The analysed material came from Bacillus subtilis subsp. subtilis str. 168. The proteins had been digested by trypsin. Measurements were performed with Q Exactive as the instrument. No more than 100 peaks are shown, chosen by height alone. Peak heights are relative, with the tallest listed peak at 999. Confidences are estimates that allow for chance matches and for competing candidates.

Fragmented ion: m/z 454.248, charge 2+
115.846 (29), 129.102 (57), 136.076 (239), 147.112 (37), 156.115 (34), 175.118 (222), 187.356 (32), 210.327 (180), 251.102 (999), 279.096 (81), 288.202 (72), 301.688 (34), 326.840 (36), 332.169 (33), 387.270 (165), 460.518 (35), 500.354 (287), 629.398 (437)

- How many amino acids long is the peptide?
  Number of residues: 7.

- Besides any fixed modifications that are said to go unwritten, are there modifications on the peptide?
  None.

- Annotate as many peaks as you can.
  251.10,a2
629.40,y5
500.35,y4
136.08,Imm-Y
175.12,y1
387.27,y3
279.10,b2
288.20,y2

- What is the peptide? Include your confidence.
  DYEIVLR
Posterior probability: 0.99

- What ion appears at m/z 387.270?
  You are looking at y3 at m/z 387.270, which corresponds to the last 3 residues (VLR), charge 1+.

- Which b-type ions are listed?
  b2.